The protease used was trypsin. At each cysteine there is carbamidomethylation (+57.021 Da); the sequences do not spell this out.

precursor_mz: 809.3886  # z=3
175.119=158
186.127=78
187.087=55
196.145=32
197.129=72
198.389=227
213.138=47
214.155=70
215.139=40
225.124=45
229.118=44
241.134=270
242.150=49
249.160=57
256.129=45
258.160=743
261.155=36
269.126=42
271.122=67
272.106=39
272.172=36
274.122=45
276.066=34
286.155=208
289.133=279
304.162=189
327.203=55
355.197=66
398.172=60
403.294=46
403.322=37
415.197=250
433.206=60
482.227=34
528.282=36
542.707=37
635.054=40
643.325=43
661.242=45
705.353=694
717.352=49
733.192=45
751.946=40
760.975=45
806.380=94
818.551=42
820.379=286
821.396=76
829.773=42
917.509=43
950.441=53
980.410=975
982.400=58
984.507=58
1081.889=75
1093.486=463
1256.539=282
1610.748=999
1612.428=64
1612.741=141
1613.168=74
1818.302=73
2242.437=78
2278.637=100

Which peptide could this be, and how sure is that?
WVEICKPTGVYICDGSKEER (confidence 0.99)

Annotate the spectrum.
175.119 is y1, 229.118 is int VE, 256.129 is int PTG, 258.160 is a2, 274.122 is int IC, 276.066 is int CD, 286.155 is b2, 289.133 is int CK, 304.162 is y2, 327.203 is int KPT, 355.197 is int PTGV, 415.197 is b3, 433.206 is y3, 528.282 is b4, 705.353 is y6, 820.379 is y7, 980.410 is y8, 1093.486 is y9, 1610.748 is y14

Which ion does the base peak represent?
The signal at m/z 1610.748 is annotated y14: the last 14 residues (PTGVYICDGSKEER), charge 1+.

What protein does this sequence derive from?
phosphoenolpyruvate carboxykinase (GTP) (G4V721), residues 35 to 54.

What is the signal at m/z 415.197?
m/z 415.197 = b3; the first 3 residues (WVE), charge 1+.

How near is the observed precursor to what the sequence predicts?
The expected m/z is 809.3875, making the error +1.4 ppm.